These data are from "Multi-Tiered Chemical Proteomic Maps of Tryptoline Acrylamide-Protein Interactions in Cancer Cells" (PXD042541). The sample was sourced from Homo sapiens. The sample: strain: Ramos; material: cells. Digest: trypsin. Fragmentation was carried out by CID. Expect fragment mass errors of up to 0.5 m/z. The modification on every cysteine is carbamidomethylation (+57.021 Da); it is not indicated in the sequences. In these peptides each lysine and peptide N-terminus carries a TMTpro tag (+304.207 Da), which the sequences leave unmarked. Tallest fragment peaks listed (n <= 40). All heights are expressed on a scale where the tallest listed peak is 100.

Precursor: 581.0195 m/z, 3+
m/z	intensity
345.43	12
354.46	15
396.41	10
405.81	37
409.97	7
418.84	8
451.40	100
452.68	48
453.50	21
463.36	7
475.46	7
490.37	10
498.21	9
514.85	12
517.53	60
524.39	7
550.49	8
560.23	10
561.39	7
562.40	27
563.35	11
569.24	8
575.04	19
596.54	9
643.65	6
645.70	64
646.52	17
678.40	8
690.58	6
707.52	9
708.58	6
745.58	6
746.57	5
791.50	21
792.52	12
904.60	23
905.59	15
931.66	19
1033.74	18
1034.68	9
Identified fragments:
- y4++, 418.84
- y1, 451.40
- b7++, 517.53
- y2-NH3, 562.40
- y2-NH3 isotope, 563.35
- y7++, 569.24
- precursor-H2O+++, 575.04
- b9++, 645.70
- y3-H2O, 690.58
- b7, 1033.74
- b7 isotope, 1034.68
First choice: TVVSLTQEQK
Reliability: leaning, 80%
Other candidates: none of these (doubtful, 20%)
Neutral mass: 1740.037 Da